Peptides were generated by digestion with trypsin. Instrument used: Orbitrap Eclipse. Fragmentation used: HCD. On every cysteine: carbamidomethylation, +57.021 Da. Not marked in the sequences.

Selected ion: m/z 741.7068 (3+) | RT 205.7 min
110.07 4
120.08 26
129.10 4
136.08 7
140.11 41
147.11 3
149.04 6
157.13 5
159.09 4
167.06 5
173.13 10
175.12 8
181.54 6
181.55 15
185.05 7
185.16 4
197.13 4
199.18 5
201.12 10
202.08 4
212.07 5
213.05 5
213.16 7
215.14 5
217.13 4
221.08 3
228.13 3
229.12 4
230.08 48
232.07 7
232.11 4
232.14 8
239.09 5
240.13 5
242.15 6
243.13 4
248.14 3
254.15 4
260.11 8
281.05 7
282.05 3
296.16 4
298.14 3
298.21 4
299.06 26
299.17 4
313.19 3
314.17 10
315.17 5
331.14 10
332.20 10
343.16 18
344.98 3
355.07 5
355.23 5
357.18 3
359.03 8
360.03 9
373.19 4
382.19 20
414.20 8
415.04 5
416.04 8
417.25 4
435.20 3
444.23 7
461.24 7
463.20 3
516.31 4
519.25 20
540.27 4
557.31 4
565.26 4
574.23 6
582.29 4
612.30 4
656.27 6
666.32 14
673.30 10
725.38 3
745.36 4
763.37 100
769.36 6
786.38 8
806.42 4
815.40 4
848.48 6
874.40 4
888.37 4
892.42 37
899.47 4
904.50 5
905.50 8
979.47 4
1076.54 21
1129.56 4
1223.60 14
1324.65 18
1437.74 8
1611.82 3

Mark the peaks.
y7 at 763.37, b2 at 230.08, y8 at 892.42, Imm-F at 120.08, y9 at 1076.54, y7^2 at 382.19, y5 at 519.25, b3 at 343.16, y11 at 1324.65, y10 at 1223.60, y6 at 666.32, internal-ACV at 331.14, internal-K[Propionyl]E at 314.17, b6 at 673.30, internal-FK[Propionyl] at 332.20, internal-CV at 260.11, y2 at 232.14, b4 at 414.20, y1 at 175.12, y12 at 1437.74, b7 at 786.38, internal-AC at 232.07, internal-VI at 213.16, internal-FK[Propionyl]E at 461.24, internal-IACV at 444.23, b7-NH3 at 769.36, b6-NH3 at 656.27, b5 at 574.23, b2-H2O at 212.07, a3 at 315.17, b2-NH3 at 213.05, internal-LT at 215.14, y7-H2O at 745.36, y8-H2O at 874.40, a2 at 202.08, internal-NIA at 299.17, internal-K[Propionyl]E-H2O at 296.16, internal-VI-CO at 185.16, internal-LT-H2O at 197.13, internal-CV-CO at 232.11, y7-H2O^2 at 373.19, y10^2 at 612.30, b8 at 899.47, internal-NI at 228.13

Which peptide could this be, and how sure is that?
#1 DNIACVILTFK[Propionyl]EPFGTEGR [very likely]

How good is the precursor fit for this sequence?
Expected m/z 741.7087; deviation -2.5 ppm.

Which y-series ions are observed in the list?
y1, y2, y5, y6, y7, y8, y9, y10, y11 and y12.

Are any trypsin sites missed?
Count: 0.